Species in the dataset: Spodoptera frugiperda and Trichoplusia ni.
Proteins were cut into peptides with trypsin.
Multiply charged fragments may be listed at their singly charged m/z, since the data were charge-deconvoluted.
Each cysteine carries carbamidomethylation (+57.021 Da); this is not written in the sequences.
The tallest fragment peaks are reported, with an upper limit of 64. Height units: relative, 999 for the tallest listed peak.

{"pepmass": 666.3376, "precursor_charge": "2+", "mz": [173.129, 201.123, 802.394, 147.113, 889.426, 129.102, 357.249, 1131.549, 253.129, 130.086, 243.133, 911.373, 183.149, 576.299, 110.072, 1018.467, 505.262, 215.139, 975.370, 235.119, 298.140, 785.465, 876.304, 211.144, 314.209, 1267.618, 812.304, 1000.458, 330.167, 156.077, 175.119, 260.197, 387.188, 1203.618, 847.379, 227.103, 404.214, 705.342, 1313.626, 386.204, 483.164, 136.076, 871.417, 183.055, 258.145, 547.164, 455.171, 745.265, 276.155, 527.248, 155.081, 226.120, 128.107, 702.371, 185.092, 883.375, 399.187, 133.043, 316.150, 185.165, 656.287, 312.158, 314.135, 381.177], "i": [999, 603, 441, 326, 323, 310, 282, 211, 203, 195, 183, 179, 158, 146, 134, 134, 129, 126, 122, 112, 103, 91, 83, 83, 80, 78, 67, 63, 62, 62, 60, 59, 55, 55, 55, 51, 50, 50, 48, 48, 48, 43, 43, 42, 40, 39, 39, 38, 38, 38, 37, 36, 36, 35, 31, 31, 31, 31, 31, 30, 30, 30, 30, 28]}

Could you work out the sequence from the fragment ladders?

Precursor neutral mass is 1330.661 Da (m/z 666.3376, charge state 2+).

The y-ion series, read from the C-terminus, with a start of 19.018 (water plus a proton):
y1 147.113: +128.095 = K
y2 276.155: +129.042 = E
y3 404.214: +128.059 = Q
y4 505.262: +101.048 = T
y5 576.299: +71.037 = A
y6 705.342: +129.043 = E
y7 802.394: +97.052 = P
y8 889.426: +87.032 = S
y9 1018.467: +129.041 = E
y10 1131.549: +113.082 = L/I
Subtracting the last y ion from MH+: 200.12 = possibly L/I + S, or T + V

The b ions, taken from the N-terminus, build up from a proton (1.007):
b2 201.123: +200.116 = possibly L/I + S, or T + V
b3 314.209: +113.086 = L/I

These singly charged ions give only part of the sequence: {200.116}LESPEATQEK. Leu and Ile weigh the same, so both are written L.

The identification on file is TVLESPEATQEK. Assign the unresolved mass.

- TV: calculated 200.116, observed 200.116
Its calculated mass is 1330.662 Da, and the precursor gives 1330.661.

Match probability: 99%
Explained peaks:
y1	147.113
y2	276.155
y3	404.214
y4	505.262
y5	576.299
y6	705.342
y7	802.394
y8	889.426
y9	1018.467
y10	1131.549
b2	201.123
b3	314.209
y1-18	129.102
y1-17	130.086
y2-18	258.145
y3-18	386.204
y3-17	387.188
y8-18	871.417
y9-18	1000.458
a2	173.129
internal SP	185.092
internal LE-28	215.139
internal PE	227.103
internal LE	243.133
internal PEA	298.140
internal LES-18	312.158
internal ESP	314.135
internal LES	330.167
internal PEAT	399.187
internal PEATQ	527.248
internal PEATQE	656.287